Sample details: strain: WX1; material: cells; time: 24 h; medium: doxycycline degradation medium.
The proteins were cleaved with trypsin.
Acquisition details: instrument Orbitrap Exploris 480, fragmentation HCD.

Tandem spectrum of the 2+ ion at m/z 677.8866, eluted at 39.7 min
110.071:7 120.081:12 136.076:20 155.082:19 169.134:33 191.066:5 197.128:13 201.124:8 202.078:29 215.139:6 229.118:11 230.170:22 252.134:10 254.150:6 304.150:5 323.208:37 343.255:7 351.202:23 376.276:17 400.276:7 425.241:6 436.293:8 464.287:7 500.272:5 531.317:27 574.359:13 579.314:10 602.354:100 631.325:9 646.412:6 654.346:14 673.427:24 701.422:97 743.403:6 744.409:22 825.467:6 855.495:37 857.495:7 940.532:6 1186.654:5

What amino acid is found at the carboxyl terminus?
Glycine, written G.

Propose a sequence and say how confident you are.
(+229.16)-LGMAVPGPVLDG (near certain)

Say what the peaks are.
155.082 (PG internal); 169.134 (VP-CO internal); 191.066 (y_2+); 197.128 (VP internal); 201.124 (LD-CO internal); 229.118 (LD internal); 230.170 (intact tag); 252.134 (PGP internal); 254.150 (VPG internal); 304.150 (y_3+); 343.255 (b_1+); 351.202 (VPGP internal); 400.276 (b_2+); 425.241 (PVLD internal); 464.287 (PGPVL internal); 500.272 (y_5+); 531.317 (b_3+); 574.359 (a_4+); 579.314 (PGPVLD internal); 602.354 (b_4+); 654.346 (y_7+); 673.427 (a_5+); 701.422 (b_5+); 855.495 (b_7+)

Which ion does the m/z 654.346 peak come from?
The m/z 654.346 peak is y_7+, meaning the last 7 residues (PGPVLDG), charge 1+.

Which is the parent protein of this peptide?
Glucokinase (EU348_16205, A0A411DQJ4, Chryseobacterium indologenes), residues 81 to 92.

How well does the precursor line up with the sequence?
Error in ppm: +4.2 (calculated m/z 677.8837).